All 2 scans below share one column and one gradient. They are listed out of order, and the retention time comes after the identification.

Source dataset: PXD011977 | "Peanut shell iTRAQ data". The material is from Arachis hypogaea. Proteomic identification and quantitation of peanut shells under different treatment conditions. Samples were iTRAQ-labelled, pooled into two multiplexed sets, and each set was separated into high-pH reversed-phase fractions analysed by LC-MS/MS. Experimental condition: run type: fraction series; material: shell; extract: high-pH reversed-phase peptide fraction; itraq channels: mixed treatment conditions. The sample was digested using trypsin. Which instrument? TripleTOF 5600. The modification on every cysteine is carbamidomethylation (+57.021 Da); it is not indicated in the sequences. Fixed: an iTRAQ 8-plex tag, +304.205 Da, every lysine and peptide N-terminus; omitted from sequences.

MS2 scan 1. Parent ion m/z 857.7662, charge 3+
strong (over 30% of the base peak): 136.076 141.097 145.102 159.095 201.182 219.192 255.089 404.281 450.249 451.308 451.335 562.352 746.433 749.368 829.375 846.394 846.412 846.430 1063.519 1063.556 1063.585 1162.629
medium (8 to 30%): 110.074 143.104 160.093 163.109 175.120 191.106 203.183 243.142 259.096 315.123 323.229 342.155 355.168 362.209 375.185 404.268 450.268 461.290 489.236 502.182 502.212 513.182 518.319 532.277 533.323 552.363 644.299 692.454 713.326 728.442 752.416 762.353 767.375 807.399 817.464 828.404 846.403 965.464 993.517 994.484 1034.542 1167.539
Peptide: VGTPSAMDVLESSFPPSN(+0.98)GAFR
Chance of being right: 0.98
Peak labels: y1 (175.120); y7++ (375.185); b1 (404.281); y4 (450.249); b3 (562.352); b5 (746.433); y7 (749.368); b6 (817.464); y8-H2O (828.404); y8-NH3 (829.375); y8 (846.412); b8 (1063.556); b9 (1162.629); y11 (1167.539)
tR = 48.7 min

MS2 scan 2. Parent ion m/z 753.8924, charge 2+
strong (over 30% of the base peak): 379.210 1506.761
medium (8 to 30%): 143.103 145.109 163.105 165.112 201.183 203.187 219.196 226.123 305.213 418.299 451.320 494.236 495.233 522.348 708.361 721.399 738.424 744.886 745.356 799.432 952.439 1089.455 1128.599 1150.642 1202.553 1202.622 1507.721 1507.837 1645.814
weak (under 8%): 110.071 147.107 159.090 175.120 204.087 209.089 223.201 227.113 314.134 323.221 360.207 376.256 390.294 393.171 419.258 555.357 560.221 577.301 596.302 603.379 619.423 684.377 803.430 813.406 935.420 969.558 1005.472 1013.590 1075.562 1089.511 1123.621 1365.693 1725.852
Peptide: LHEDLTN(+0.98)GFR
Chance of being right: 0.99
Peak labels: imm(H) (110.071); y1 (175.120); tag ion (305.213); y3 (379.210); b1 (418.299); y4 (494.236); b2 (555.357); y6 (708.361); prec-H2O++ (744.886); b4 (799.432); y8-NH3 (935.420); y8 (952.439); y9 (1089.511); b7 (1128.599)
tR = 14.9 min